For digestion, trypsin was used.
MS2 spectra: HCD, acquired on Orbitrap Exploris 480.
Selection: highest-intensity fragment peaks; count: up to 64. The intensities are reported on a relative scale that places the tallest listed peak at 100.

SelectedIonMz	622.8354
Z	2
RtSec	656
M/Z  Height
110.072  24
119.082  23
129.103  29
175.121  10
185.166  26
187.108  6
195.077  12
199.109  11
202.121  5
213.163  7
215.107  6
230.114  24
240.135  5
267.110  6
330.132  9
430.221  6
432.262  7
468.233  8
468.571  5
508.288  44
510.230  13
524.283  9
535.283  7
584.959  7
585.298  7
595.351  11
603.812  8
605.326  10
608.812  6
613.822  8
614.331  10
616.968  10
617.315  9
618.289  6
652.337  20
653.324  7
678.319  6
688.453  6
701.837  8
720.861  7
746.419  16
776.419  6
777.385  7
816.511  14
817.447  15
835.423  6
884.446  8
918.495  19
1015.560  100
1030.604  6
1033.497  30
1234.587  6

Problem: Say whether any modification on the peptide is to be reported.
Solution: No, nothing to report.

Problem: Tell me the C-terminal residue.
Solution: R (arginine).

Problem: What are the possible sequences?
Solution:
- TQPTASQVGLSR (confidence 99%)

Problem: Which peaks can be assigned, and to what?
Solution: y1 = 175.121 | y4 = 432.262 | y7 = 746.419 | y8 = 817.447 | y9 = 918.495 | y10 = 1015.560 | y10^2+ = 508.288 | b2 = 230.114 | a2 = 202.121 | prec-18^2+ = 613.822 | prec-17^2+ = 614.331